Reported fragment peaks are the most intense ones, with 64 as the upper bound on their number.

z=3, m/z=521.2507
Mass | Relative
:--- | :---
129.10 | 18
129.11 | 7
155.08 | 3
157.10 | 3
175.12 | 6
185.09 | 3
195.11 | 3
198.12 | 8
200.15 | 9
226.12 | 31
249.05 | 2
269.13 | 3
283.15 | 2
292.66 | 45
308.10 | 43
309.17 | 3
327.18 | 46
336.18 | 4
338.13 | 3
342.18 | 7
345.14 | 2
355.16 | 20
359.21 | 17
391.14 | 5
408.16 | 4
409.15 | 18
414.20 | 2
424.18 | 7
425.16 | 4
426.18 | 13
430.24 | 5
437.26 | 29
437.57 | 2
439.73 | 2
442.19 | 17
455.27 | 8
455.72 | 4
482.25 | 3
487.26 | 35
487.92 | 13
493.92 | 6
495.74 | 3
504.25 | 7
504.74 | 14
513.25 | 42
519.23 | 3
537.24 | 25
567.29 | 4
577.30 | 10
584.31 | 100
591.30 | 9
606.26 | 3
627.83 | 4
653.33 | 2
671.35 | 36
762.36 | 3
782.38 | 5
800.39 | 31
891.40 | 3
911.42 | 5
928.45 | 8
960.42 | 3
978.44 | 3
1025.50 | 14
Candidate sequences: {"FC(cam)TKPQESPGAPSR": "confident, 99%"}
Elemental formula: C66H104N20O22S
Monoisotopic mass: 1560.7355 Da
Precursor error: -3.3 ppm
Share of listed intensity explained: 81%
Taxon: Homo sapiens
Precursor neutral mass: 1560.730 Da
Termini: one end was not made by the enzyme
Residues the ladder does not order: F1-C2, P12-S13
Explained peaks: 129.11: Imm-R | 155.08: int. PG | 157.10: int. SP-CO | 175.12: y1 | 185.09: int. SP | 198.12: int. PQ-CO | 226.12: int. PQ | 269.13: b4 2+ | 292.66: y6 2+ | 308.10: b2 | 327.18: y7-H2O 2+ | 336.18: y7 2+ | 342.18: y3-NH3 | 345.14: int. QES | 355.16: int. PQE | 359.21: y3 | 391.14: b3-H2O | 409.15: b3 | 430.24: y4 | 442.19: int. PQES | 455.72: y9-H2O 2+ | 487.26: y5 | 504.25: y10-H2O 2+ | 504.74: y10-NH3 2+ | 513.25: y10 2+ | 519.23: b4-H2O | 537.24: b4 | 567.29: y6-NH3 | 577.30: y11 2+ | 584.31: y6 | 627.83: y12 2+ | 653.33: y7-H2O | 671.35: y7 | 762.36: b6 | 782.38: y8-H2O | 800.39: y8 | 891.40: b7 | 911.42: y9-NH3 | 928.45: y9 | 960.42: b8-H2O | 978.44: b8 | 1025.50: y10

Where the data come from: The sample was sourced from Homo sapiens. Protein digestion was performed with trypsin. Which instrument and fragmentation? Orbitrap Eclipse and HCD.